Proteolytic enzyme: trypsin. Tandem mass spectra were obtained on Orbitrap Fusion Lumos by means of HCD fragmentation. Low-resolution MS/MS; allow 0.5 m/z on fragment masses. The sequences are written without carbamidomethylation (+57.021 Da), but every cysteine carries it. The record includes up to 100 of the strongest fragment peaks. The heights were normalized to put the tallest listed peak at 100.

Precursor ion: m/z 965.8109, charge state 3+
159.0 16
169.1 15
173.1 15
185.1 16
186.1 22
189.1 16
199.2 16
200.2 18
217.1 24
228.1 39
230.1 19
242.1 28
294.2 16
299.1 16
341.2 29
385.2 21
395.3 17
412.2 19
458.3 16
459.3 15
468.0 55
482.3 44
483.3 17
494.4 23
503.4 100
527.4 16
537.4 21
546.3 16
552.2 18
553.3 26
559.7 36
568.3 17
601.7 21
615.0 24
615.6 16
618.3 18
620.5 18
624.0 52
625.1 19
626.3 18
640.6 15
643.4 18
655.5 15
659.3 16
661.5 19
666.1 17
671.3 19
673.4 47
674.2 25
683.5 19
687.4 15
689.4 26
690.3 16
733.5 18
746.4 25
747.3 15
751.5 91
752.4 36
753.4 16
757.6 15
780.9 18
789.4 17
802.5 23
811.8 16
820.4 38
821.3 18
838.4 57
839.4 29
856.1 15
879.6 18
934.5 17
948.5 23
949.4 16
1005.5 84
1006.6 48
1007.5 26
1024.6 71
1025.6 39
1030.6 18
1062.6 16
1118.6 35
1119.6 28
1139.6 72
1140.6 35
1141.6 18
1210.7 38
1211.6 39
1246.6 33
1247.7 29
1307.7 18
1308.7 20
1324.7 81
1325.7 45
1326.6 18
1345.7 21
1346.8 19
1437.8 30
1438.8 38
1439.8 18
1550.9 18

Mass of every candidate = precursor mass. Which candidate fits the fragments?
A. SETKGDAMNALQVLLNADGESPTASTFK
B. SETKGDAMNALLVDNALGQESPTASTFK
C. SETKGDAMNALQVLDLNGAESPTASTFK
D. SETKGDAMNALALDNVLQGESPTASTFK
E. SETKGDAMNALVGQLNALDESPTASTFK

A, which is SETKGDAMNALQVLLNADGESPTASTFK. The matched b and y ions number 26 for A, 18 for B, 24 for C, 18 for D and 21 for E.

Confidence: 99%
Marked peaks:
294.2: y2 +FK
395.3: y3 +T
482.3: y4 +S
553.3: y5 +A
751.5: y7 +PT
838.4: y8 +S
1024.6: y10 +GE
1139.6: y11 +D
1210.7: y12 +A
1324.7: y13 +N
1437.8: y14 +L
1550.9: y15 +L
217.1: b2 +SE
618.3: b6
689.4: b7 +A
820.4: b8 +M
934.5: b9 +N
468.0: b9++
1005.5: b10 +A
1118.6: b11 +L
559.7: b11++
1246.6: b12 +Q
624.0: b12++
1345.7: b13 +V
673.4: b13++
733.5: y7-H2O
1307.7: y13-NH3
199.2: b2-H2O
503.4: b10++ or b5
483.3: y4 iso1
752.4: y7 iso1
821.3: b8 iso1
839.4: y8 iso1
1006.6: b10 iso1
1025.6: y10 iso1
1119.6: b11 iso1
1140.6: y11 iso1
1247.7: b12 iso1
1325.7: y13 iso1
1346.8: b13 iso1